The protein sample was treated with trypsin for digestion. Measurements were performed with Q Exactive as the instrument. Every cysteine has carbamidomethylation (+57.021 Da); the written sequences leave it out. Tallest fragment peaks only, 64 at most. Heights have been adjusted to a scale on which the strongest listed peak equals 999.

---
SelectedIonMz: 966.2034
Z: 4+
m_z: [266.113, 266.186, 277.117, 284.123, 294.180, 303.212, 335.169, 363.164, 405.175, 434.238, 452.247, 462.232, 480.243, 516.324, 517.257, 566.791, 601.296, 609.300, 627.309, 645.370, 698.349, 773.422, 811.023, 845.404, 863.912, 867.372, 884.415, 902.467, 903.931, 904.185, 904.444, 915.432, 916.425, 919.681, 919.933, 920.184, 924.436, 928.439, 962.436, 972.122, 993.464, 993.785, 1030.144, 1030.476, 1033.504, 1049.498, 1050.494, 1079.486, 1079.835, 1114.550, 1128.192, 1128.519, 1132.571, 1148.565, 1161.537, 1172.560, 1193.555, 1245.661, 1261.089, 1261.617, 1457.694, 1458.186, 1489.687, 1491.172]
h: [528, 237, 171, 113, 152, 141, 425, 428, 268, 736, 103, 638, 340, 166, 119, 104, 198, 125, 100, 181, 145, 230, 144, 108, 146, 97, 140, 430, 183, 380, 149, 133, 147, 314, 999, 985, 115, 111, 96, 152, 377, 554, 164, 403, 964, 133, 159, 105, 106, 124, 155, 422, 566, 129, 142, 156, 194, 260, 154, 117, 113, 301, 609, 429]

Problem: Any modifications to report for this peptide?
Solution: Yes. Modification(s): oxidation on M22.

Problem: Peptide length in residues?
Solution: The peptide is 32 residues long.

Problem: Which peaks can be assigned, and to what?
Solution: 303.21 = y2, 516.32 = y4, 645.37 = y5, 773.42 = y6, 902.47 = y7, 1033.50 = y8, 517.26 = y8 2+, 1132.57 = y9, 566.79 = y9 2+, 1245.66 = y10, 863.91 = y14 2+, 928.44 = y15 2+, 1050.49 = y17 2+, 1114.55 = y18 2+, 1489.69 = y24 2+, 993.46 = y24 3+, 1128.19 = y27 3+, 1193.56 = y29 3+, 919.68 = y30 4+, 284.12 = b3, 480.24 = b5, 627.31 = b6, 884.42 = b8, 919.93 = y15-NH3 2+, 1457.69 = y24-CH4SO 2+, 266.11 = b3-H2O, 363.16 = b4-H2O, 462.23 = b5-H2O, 609.30 = b6-H2O, 867.37 = b8-NH3, 452.25 = a5, 277.12 = internal FE, 294.18 = internal PPV, 405.18 = internal FEQ, 601.30 = internal PVFEQ, 698.35 = internal PPVFEQ, 1128.52 = y27 3+ isotope, 1458.19 = y24-CH4SO 2+ isotope

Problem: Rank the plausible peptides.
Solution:
#1 EGPPVFEQPEMTYEKLMEYGNM[Oxidation]LVMEQENVKR - fairly confident, 95%